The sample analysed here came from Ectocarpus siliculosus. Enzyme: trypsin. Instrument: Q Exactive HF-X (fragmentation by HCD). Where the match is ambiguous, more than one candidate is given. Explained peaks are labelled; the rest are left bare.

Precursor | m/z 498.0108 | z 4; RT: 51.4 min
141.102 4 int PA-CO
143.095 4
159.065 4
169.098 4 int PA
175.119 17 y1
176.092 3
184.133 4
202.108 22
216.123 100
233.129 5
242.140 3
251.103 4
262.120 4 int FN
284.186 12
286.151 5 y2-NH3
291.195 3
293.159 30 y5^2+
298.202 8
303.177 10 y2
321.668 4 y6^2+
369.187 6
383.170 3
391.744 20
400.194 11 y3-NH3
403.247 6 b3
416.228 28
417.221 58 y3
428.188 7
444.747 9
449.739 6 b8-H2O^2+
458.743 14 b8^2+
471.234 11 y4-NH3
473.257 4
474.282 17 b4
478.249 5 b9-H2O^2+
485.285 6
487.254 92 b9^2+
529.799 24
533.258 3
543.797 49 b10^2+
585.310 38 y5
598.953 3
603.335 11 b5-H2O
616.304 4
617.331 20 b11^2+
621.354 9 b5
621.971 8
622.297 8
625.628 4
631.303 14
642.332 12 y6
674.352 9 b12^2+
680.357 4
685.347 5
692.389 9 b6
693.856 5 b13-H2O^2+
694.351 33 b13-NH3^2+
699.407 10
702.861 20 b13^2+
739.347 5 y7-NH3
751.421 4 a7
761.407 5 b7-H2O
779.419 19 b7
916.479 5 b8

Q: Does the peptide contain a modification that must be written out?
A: No modification to report.

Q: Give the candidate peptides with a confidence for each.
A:
1. RVFAFASHGLFNGPANQR (confidence 99%)

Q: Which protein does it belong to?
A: ribose-phosphate diphosphokinase (Esi_0252_0005, D7FTL1), residues 390 to 407.

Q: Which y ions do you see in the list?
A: y1, y2, y3, y5 and y6.

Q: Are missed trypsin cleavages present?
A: Cleavage did not occur after R1; the total is 1.

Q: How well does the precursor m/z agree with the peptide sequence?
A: m/z calculated: 498.0105. Resulting error: +0.6 ppm.